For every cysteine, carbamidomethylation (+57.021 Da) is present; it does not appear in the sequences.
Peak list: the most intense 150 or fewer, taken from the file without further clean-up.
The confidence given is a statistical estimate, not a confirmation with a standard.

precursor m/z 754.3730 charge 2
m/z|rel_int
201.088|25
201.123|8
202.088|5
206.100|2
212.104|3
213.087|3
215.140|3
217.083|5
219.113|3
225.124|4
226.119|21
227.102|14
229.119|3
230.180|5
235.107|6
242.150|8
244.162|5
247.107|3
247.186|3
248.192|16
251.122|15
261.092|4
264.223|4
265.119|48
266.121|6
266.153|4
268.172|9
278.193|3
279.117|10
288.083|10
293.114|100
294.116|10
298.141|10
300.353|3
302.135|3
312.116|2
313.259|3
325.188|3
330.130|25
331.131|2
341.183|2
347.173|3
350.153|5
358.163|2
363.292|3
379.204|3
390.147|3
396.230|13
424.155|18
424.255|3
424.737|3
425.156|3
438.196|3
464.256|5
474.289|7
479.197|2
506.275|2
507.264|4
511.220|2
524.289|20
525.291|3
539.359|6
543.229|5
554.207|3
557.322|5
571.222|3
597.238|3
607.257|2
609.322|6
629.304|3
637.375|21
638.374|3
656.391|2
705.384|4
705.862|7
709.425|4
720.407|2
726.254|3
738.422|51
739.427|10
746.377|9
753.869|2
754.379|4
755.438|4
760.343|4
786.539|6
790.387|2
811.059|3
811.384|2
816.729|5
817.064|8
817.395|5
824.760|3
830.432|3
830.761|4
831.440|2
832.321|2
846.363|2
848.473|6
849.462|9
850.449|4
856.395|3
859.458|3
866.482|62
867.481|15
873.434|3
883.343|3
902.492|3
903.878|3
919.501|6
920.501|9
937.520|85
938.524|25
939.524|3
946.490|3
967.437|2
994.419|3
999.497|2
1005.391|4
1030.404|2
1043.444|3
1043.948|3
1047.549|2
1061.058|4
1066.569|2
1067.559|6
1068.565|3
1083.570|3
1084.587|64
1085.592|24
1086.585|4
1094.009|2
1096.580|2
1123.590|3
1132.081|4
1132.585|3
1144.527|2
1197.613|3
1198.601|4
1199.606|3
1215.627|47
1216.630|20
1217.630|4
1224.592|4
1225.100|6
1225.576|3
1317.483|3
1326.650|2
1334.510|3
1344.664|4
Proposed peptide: YEMFAQTLQQSR[Label:13C(6)] - 99%
Mods: a heavy SILAC label on R12
Chemical formula: C59[13C]6H100N18O21S
Calculated monoisotopic mass: 1506.7232 Da
Precursor mass error: +5.4 ppm
Bond coverage: 10 of 11
Organism: Homo sapiens
Neutral mass: 1506.731 Da
Stretches of unproven order: S11-R12
Matched peaks:
int. TL 215.140
int. FA 219.113
int. LQ 242.150
int. MF-CO 251.122
int. EM 261.092
a2 265.119
a2 isotope 266.121
y2 268.172
int. MF 279.117
b2 293.114
b2 isotope 294.116
int. FAQ 347.173
int. MFA 350.153
y3-NH3 379.204
y3 396.230
b3 424.155
y7-H2O(2+) 424.737
b3 isotope 425.156
int. EMFA 479.197
y4-H2O 506.275
y4-NH3 507.264
y4 524.289
y4 isotope 525.291
a4 543.229
b4 571.222
y5 637.375
y5 isotope 638.374
y6-H2O 720.407
y6 738.422
y6 isotope 739.427
y7-H2O 848.473
y7-NH3 849.462
y7 866.482
y7 isotope 867.481
y8-H2O 919.501
y8 937.520
y8 isotope 938.524
y8 2nd isotope 939.524
y9-H2O 1066.569
y9-NH3 1067.559
y9-NH3 isotope 1068.565
y9 1084.587
y9 isotope 1085.592
y10-H2O 1197.613
y10-NH3 1198.601
y10-NH3 isotope 1199.606
y10 1215.627
y10 isotope 1216.630
y10 2nd isotope 1217.630
y11-H2O 1326.650
y11 1344.664

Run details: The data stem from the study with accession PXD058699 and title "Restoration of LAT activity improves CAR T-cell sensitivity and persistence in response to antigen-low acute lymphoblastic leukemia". The biological material was derived from Homo sapiens. Experimental condition: strain: Jurkat (CD22BBz CAR clone) co-incubated with NALM6; material: cells; time: 15 min co-incubation; extract: phosphopeptides (TiO2 and Fe-NTA enrichment); fraction: high pH fraction 6. The protease here was trypsin. Instrument: Q Exactive HF-X; fragmentation: HCD.